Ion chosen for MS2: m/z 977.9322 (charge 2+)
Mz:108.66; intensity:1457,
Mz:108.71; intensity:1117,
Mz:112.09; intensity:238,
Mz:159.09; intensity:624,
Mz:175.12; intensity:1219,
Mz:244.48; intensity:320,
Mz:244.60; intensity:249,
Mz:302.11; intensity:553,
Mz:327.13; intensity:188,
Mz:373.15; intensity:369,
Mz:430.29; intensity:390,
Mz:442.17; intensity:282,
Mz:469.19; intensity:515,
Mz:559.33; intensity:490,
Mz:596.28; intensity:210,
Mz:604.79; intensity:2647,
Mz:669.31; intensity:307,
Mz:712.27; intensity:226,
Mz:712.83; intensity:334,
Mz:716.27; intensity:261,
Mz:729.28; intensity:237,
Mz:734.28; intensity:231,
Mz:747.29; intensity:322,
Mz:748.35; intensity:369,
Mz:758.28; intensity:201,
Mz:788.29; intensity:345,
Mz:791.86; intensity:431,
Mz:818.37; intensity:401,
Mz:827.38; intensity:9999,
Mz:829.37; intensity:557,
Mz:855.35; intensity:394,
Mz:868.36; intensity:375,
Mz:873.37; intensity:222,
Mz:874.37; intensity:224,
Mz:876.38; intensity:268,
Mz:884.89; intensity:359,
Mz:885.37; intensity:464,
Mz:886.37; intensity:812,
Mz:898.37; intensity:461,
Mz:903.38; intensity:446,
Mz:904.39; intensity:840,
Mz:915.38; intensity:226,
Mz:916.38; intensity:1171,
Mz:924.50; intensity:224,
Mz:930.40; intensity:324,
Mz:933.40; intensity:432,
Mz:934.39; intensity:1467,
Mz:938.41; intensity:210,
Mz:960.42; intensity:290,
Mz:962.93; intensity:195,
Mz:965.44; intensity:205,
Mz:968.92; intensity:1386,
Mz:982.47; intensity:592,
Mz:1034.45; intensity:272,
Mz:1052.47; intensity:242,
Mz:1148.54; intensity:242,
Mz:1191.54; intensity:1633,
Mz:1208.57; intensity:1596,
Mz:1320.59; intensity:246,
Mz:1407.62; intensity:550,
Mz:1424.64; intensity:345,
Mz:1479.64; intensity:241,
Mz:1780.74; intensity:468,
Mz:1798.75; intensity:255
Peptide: WDASASEPEYMEEVRR [0.99]
PTMs: none
Elemental formula: C83H123N23O30S
Monoisotopic mass: 1953.8527 Da
Precursor mass error: -1.5 ppm
Intensity explained: 63%
Cleavages seen: 11 of 15
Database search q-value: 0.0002
Residues whose order the peaks leave open: P8-E9, Y10-E12, V14-R15
Peaks accounted for: 827.38 -> y(14)++; 604.79 -> y(9)++; 1191.54 -> y(9)-NH3; 1208.57 -> y(9); 968.92 -> parent-H2O++; 175.12 -> y(1); 159.09 -> imm. W; 982.47 -> y(7); 302.11 -> b(2); 1407.62 -> y(11)-NH3; 559.33 -> y(4); 1780.74 -> b(15); 791.86 -> y(13)++; 818.37 -> y(14)-H2O++; 430.29 -> y(3); 373.15 -> b(3); 748.35 -> y(12)++; 884.89 -> y(15)++; 1424.64 -> y(11); 712.83 -> y(11)++; 747.29 -> b(7); 669.31 -> y(10)++; 442.17 -> b(4)-H2O; 876.38 -> y(15)-NH3++; 1320.59 -> y(10)-NH3; 112.09 -> imm. R-NH3; 729.28 -> b(7)-H2O; 596.28 -> y(9)-NH3++; 965.44 -> y(7)-NH3

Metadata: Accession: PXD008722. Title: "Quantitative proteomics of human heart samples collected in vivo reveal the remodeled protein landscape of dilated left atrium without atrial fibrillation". The sample is from Homo sapiens. Experimental condition: material: right atrium biopsy; clinical group: mitral valve regurgitation; fraction: 4. The sample was digested using trypsin. Which instrument and fragmentation? Q Exactive and HCD.